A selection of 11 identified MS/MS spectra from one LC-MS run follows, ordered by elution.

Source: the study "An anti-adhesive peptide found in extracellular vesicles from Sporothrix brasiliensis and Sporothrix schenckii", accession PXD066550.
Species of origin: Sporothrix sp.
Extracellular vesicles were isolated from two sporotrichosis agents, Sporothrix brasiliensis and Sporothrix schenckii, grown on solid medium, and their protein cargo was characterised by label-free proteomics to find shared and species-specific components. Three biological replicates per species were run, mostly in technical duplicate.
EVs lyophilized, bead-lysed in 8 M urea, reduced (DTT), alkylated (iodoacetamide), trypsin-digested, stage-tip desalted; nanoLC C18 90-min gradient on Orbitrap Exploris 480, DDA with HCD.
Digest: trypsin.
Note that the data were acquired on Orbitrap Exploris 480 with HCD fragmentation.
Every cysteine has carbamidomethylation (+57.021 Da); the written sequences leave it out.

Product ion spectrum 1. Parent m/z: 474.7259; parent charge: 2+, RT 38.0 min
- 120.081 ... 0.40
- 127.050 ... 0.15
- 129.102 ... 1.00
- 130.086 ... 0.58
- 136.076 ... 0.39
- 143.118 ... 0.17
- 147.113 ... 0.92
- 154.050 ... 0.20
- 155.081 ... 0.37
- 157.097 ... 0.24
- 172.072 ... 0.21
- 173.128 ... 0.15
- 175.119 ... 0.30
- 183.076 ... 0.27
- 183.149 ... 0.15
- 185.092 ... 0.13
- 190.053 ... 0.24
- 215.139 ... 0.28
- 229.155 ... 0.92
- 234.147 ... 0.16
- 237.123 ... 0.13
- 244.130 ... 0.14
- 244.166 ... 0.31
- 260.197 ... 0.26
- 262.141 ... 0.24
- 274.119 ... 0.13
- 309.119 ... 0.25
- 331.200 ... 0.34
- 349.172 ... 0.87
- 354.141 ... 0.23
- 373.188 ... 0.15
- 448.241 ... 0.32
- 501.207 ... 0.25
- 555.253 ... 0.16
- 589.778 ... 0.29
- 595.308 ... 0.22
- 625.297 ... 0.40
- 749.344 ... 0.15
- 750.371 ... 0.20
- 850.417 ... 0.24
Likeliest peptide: (-17.03)-QAGNFVSDK
Conf.: almost certain
Error: +2.5 ppm
Share of listed intensity explained: 48%
Assignments: 120.081 [immonium F], 129.102 [y1-H2O], 130.086 [y1-NH3], 147.113 [y1], 155.081 [a2], 183.076 [b2], 244.130 [y2-H2O], 262.141 [y2], 349.172 [y3], 354.141 [b4], 448.241 [y4], 501.207 [b5], 595.308 [y5], 749.344 [y7-NH3]

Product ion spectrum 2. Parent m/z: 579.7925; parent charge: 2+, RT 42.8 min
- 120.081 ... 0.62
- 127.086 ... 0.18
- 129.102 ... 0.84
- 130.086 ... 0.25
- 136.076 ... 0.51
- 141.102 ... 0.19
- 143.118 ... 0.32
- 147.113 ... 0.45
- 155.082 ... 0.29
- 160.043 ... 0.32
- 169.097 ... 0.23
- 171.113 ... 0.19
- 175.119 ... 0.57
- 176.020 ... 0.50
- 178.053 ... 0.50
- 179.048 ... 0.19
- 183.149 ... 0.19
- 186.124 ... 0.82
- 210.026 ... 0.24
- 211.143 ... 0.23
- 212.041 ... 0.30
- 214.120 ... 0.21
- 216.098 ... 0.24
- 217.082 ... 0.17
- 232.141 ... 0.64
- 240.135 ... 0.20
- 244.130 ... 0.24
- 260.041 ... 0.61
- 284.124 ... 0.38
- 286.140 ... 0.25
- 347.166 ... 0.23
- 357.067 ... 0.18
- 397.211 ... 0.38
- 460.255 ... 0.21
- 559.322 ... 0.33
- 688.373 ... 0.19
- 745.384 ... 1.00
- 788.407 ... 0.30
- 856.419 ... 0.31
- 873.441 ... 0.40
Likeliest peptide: DGLQGEVIDGR
Conf.: almost certain
Error: +2.4 ppm
Share of listed intensity explained: 29%
Assignments: 175.119 [y1], 232.141 [y2], 286.140 [b3], 347.166 [y3], 460.255 [y4], 559.322 [y5], 688.373 [y6], 745.384 [y7], 856.419 [y8-NH3], 873.441 [y8]

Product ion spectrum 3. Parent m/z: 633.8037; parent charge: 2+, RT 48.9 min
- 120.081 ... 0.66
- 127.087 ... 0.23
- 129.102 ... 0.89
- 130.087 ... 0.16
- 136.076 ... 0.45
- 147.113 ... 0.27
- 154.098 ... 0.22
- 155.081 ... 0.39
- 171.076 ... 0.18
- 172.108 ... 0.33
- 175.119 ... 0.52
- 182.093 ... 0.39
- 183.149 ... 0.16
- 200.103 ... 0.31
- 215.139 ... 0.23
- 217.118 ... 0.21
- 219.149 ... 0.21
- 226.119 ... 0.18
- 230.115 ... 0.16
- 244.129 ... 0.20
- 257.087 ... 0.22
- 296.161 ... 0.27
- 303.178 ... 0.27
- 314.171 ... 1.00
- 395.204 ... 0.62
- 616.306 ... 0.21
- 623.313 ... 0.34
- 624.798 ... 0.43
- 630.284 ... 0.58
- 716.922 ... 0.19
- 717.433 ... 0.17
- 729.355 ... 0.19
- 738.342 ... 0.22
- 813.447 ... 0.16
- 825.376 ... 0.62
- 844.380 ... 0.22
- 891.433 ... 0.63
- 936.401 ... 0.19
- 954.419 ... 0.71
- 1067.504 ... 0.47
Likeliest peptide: QAIESDLDGYR
Conf.: almost certain
Error: +3.2 ppm
Share of listed intensity explained: 49%
Assignments: 136.076 [immonium Y], 172.108 [a2], 175.119 [y1], 182.093 [b2-H2O], 200.103 [b2], 296.161 [b3-NH3], 314.171 [internal-AIE], 395.204 [y3], 623.313 [y5], 624.798 [p-H2O(2+)], 738.342 [y6], 825.376 [y7], 936.401 [y8-H2O], 954.419 [y8], 1067.504 [y9]

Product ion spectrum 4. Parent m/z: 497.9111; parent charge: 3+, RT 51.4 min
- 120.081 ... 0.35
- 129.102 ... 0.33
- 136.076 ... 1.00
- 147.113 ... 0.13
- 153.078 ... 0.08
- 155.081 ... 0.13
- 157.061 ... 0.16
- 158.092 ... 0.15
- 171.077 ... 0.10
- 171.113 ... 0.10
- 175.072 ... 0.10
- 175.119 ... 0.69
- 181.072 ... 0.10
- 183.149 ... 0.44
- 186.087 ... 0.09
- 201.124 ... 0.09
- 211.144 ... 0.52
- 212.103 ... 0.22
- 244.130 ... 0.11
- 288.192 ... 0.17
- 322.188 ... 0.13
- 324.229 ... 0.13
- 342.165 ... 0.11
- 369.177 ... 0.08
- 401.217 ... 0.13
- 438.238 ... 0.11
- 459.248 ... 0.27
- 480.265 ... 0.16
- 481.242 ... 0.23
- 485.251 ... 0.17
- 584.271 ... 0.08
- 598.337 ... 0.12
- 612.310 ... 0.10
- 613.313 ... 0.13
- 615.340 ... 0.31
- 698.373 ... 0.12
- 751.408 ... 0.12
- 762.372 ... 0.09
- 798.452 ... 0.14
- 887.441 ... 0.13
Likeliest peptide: LPNAGNYM(+15.99)GVHFR
Conf.: almost certain
Error: +1.7 ppm
Share of listed intensity explained: 56%
Assignments: 120.081 [immonium F], 136.076 [immonium Y], 158.092 [y1-NH3], 175.119 [y1], 183.149 [a2], 186.087 [internal-NA], 211.144 [b2], 212.103 [internal-PN], 322.188 [y2], 459.248 [y3], 584.271 [y10(2+)], 615.340 [y5], 698.373 [y6-CH4SO], 762.372 [y6]

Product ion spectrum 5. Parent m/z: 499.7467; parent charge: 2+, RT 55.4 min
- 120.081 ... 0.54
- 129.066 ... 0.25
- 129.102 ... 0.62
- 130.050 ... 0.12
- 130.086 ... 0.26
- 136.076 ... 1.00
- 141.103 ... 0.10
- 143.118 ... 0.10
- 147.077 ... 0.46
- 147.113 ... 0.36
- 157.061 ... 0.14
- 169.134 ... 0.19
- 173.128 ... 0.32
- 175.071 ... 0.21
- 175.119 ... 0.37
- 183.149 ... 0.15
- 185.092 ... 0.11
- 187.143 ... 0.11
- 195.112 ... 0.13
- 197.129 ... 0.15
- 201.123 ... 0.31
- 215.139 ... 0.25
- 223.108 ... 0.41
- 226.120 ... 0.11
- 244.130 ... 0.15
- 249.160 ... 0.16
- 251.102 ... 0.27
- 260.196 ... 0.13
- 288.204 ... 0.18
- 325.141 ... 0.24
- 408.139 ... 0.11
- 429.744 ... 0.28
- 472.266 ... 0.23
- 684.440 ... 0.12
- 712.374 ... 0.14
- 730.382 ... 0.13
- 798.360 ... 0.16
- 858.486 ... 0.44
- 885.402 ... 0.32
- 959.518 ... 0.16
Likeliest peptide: ISYDEMLK
Conf.: almost certain
Error: -0.2 ppm
Share of listed intensity explained: 34%
Assignments: 129.102 [y1-H2O], 130.086 [y1-NH3], 136.076 [immonium Y], 147.113 [y1], 173.128 [a2], 201.123 [b2], 260.196 [y2], 408.139 [internal-YDE], 885.402 [y7]

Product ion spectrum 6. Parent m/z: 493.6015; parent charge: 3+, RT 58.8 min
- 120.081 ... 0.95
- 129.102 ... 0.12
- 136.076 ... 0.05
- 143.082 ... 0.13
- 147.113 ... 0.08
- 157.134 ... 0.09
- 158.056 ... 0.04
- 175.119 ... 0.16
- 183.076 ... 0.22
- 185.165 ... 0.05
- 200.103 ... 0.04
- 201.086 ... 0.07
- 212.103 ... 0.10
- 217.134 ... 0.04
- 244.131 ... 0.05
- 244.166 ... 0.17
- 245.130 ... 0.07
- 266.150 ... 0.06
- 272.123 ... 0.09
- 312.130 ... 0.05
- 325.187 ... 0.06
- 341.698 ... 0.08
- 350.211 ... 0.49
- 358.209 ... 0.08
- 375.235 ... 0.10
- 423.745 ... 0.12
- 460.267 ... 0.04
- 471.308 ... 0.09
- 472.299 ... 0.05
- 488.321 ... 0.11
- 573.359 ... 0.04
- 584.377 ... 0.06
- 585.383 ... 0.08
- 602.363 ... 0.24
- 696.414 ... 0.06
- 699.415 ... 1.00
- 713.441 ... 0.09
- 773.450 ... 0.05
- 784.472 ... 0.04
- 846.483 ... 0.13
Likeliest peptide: ALNEHNVQIWVR
Conf.: highly likely
Error: +2.5 ppm
Share of listed intensity explained: 6%
Assignments: 157.134 [a2], 175.119 [y1], 460.267 [y3], 573.359 [y4]

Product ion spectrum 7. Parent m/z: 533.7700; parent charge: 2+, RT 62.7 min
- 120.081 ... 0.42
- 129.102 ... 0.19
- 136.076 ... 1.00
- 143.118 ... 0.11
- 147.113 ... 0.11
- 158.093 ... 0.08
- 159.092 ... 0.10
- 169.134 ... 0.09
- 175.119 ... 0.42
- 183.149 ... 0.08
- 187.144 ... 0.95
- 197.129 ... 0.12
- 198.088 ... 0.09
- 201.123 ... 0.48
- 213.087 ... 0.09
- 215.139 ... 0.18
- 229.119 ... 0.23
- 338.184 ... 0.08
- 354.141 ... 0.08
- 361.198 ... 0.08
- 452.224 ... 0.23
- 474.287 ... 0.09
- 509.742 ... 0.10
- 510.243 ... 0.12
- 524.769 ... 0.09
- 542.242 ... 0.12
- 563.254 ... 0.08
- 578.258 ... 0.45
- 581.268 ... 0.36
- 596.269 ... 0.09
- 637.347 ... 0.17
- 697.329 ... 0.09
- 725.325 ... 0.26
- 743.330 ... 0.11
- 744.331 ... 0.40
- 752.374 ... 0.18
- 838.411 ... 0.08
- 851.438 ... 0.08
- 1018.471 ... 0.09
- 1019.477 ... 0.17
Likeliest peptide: QSVDYLWR
Conf.: almost certain
Error: +1.0 ppm
Share of listed intensity explained: 34%
Assignments: 136.076 [immonium Y], 158.093 [y1-NH3], 159.092 [immonium W], 175.119 [y1], 198.088 [b2-H2O], 361.198 [y2], 474.287 [y3], 524.769 [p-H2O(2+)], 578.258 [internal-DYLW], 637.347 [y4], 752.374 [y5], 851.438 [y6]
Looks chimeric with: EITHDFLYENYR [z=3] - 338.184 [y2], 452.224 [y3], 581.268 [y4], 596.269 [b5], 744.331 [y5]

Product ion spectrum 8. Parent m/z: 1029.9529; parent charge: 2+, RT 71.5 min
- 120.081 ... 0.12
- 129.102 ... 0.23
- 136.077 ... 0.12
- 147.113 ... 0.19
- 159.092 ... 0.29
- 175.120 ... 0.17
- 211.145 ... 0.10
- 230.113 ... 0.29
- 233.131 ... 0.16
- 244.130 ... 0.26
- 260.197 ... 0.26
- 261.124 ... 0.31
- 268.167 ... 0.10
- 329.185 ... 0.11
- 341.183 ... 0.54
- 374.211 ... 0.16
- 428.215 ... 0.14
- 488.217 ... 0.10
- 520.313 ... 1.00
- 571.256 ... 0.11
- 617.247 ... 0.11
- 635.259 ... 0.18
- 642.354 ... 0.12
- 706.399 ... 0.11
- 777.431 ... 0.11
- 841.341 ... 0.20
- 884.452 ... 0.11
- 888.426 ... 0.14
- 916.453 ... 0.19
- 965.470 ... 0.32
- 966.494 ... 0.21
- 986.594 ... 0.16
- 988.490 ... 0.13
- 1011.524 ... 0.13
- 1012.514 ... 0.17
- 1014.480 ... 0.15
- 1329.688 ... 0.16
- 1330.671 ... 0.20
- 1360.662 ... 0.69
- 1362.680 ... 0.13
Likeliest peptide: YGPSM(+15.99)M(+15.99)PGGQEDAWPYIK
Conf.: highly likely
Error: +2.4 ppm
Share of listed intensity explained: 39%
Assignments: 129.102 [y1-H2O], 136.077 [immonium Y], 147.113 [y1], 159.092 [immonium W], 260.197 [y2], 374.211 [internal-PYI], 488.217 [b5-CH4SO], 520.313 [y4], 706.399 [y5], 777.431 [y6], 1360.662 [y12]

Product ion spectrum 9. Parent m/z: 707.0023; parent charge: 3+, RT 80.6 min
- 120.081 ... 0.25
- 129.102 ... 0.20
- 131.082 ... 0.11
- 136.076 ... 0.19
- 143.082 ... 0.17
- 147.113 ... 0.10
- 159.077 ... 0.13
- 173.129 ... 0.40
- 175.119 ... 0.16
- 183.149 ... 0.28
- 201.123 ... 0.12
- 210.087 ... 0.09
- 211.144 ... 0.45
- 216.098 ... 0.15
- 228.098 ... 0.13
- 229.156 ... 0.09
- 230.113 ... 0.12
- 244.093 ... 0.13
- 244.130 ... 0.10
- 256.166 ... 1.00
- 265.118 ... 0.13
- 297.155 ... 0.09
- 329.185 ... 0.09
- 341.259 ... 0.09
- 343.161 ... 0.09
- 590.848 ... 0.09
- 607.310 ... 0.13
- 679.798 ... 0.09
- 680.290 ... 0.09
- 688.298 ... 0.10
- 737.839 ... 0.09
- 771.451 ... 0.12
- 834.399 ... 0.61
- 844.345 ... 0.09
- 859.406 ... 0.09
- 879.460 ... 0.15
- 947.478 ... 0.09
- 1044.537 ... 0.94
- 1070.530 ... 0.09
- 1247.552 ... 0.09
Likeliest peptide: GTSASQIVQDCLTDLHAM(+15.99)R
Conf.: highly likely
Error: +0.8 ppm
Share of listed intensity explained: 13%
Assignments: 131.082 [a2], 159.077 [b2], 175.119 [y1], 228.098 [b3-H2O], 679.798 [y11-NH3(2+)], 688.298 [y11(2+)], 737.839 [y12(2+)], 859.406 [y7], 1247.552 [y10]

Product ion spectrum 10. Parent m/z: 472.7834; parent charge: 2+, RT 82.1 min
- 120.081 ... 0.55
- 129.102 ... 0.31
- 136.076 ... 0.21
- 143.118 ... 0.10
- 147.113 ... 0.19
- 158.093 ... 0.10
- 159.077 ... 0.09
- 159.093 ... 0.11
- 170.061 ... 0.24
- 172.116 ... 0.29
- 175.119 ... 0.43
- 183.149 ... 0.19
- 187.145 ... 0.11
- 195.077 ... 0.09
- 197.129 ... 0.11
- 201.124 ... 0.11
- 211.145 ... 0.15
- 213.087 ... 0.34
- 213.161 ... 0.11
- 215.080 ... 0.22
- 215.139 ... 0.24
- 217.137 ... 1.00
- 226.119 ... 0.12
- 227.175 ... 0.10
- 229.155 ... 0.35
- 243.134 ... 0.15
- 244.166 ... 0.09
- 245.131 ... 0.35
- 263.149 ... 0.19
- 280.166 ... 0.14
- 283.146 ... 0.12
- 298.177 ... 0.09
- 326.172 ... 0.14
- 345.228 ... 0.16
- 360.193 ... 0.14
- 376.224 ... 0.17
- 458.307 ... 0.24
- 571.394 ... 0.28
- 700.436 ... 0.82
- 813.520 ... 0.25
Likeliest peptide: MLEILGIR
Conf.: almost certain
Error: -0.2 ppm
Share of listed intensity explained: 39%
Assignments: 158.093 [y1-NH3], 175.119 [y1], 217.137 [a2], 245.131 [b2], 345.228 [y3], 458.307 [y4], 571.394 [y5], 700.436 [y6], 813.520 [y7]

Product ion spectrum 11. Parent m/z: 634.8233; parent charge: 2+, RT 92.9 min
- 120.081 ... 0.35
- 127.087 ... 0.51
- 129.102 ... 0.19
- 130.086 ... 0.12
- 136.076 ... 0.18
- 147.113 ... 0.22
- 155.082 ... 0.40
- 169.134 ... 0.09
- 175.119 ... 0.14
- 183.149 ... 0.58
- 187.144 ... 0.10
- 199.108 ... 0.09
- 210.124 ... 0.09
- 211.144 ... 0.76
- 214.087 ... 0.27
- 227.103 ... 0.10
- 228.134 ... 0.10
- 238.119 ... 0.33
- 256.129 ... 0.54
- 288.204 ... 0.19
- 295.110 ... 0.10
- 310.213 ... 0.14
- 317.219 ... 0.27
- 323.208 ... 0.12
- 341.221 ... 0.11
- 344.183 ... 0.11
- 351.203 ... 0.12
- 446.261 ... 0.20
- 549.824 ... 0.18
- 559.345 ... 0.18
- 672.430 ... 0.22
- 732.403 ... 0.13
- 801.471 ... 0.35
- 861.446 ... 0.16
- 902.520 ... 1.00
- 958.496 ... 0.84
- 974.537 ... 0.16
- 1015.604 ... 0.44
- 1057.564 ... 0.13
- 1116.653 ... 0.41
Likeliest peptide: FM(+15.99)LMDIVDLR
Conf.: highly likely
Error: +1.2 ppm
Share of listed intensity explained: 10%
Assignments: 120.081 [immonium F], 175.119 [y1], 288.204 [y2], 295.110 [b2], 861.446 [y7], 974.537 [y8]